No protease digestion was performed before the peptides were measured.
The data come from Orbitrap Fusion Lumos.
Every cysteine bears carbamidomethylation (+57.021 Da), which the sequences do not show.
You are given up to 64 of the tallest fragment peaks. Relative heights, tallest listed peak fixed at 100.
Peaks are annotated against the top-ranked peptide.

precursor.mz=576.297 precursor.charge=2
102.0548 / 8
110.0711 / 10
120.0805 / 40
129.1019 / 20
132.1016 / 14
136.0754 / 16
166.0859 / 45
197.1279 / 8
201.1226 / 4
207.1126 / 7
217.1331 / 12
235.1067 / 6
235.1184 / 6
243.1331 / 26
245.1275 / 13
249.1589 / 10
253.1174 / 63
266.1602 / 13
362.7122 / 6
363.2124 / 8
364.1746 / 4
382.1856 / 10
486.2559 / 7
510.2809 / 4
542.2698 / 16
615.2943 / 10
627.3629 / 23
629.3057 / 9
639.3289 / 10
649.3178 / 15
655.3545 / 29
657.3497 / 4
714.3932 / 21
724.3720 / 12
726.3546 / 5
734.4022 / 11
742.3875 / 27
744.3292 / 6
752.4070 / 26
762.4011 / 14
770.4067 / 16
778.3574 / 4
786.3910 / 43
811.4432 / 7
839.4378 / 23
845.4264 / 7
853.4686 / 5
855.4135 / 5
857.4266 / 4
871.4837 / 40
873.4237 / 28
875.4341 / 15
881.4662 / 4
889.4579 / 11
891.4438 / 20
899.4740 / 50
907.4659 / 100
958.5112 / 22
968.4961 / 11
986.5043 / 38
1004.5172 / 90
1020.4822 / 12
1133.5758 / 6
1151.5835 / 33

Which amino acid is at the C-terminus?
Phenylalanine (F).

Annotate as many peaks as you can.
166.0859 [y1], 253.1174 [y2], 770.4067 [y6], 907.4659 [y7], 1004.5172 [y8], 245.1275 [b2], 382.1856 [b3], 510.2809 [b4], 657.3497 [b5], 786.3910 [b6], 899.4740 [b7], 986.5043 [b8], 235.1067 [y2-H2O], 889.4579 [y7-H2O], 364.1746 [b3-H2O], 881.4662 [b7-H2O], 968.4961 [b8-H2O], 217.1331 [a2], 871.4837 [a7], 958.5112 [a8], 1151.5835 [parent], 201.1226 [int(IS)], 235.1184 [int(PH)], 243.1331 [int(EI)], 266.1602 [int(HK)], 363.2124 [int(PHK)], 542.2698 [int(HKFE)], 752.4070 [int(PHKFEI)], 102.0548 [immonium E], 110.0711 [immonium H], 120.0805 [immonium F]

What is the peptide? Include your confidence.
FPHKFEISF
Assignment confidence: 0.99

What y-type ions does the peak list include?
y1, y2, y6, y7 and y8.